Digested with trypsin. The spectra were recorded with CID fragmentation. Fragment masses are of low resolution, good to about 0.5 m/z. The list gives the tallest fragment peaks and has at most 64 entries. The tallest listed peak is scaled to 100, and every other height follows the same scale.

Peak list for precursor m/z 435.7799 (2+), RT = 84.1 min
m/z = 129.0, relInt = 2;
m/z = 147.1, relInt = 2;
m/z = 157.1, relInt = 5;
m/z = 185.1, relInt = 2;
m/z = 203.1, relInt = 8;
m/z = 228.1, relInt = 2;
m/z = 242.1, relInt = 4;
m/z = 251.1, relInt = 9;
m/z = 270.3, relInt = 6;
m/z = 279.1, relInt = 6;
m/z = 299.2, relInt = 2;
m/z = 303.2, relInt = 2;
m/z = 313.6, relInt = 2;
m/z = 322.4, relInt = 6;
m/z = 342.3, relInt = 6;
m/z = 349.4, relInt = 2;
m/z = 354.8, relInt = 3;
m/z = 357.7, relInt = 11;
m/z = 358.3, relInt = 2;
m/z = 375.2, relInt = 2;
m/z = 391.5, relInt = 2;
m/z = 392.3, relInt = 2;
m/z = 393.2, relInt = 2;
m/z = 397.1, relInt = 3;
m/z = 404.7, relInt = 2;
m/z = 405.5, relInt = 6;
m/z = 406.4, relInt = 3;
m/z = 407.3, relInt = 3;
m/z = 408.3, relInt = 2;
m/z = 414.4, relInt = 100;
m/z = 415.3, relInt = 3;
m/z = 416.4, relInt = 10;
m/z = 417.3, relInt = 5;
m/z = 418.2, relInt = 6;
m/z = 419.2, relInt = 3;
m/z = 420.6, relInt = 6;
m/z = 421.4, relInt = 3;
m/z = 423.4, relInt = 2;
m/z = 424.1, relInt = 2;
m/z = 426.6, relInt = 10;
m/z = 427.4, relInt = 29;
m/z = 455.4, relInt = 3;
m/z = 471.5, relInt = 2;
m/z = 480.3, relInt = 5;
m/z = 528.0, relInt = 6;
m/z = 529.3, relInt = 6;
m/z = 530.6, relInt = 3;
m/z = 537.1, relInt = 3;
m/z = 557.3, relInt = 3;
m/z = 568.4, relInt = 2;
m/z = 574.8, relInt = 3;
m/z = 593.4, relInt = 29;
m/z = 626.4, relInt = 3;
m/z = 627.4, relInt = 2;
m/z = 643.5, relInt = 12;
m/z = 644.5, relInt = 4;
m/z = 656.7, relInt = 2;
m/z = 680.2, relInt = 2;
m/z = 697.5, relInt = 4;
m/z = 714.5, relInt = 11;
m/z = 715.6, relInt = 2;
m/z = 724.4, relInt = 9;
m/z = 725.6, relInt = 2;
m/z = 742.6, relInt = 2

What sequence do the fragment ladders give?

Taking the precursor at m/z 435.7799 with its charge of 2+, we get a neutral mass of 869.545 Da.

Here is the y series, read from the C-terminus and starting from water plus a proton (19.018):
y2 303.2: +284.2 = a mass that would fit F + H, or H + M(+15.99), or K/Q + R
y3 416.4: +113.2 = L/I
y5 643.5: +227.1 = a mass that would fit A + R, or K/Q + V, or L/I + N
y6 714.5: +71.0 = A
From the end of the y ladder to the whole peptide (MH+): 156.1 = a mass that would fit R, or G + V

b-ion series, N-terminus onward, starting at 1.007 (a proton):
b? 157.1: +156.1 = a mass that would fit R, or G + V
b? 342.3: +185.2 = a mass that would fit A + N, or G + K/Q
b? 455.4: +113.1 = L/I
b? 568.4: +113.0 = L/I
b? 724.4: +156.0 = R
Taking water and the last b ion from MH+ leaves 128.1 = K/Q

Given the precursor mass, the b ion at 342.3 and the y ion at 643.5 break bonds that are 114.2 apart: N

What the steps support is [156.1]ANLLR(K/Q); they leave the rest open. L stands for leucine or isoleucine, which have the same mass.

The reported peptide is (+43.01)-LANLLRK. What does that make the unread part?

156.1: (+43.01)-L, 156.090 by calculation
The peptide's calculated mass is 869.545 Da.

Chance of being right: 90%
Marked peaks: 643.5 -> y5, 357.7 -> y6++, 714.5 -> y6, 426.6 -> prec-H2O++, 416.4 -> y3, 724.4 -> b6, 342.3 -> b3, 157.1 -> b1, 697.5 -> y6-NH3, 644.5 -> y5 iso1, 626.4 -> y5-NH3, 455.4 -> b4, 303.2 -> y2, 568.4 -> b5, 715.6 -> y6 iso1, 725.6 -> b6 iso1, 627.4 -> y5-NH3 iso1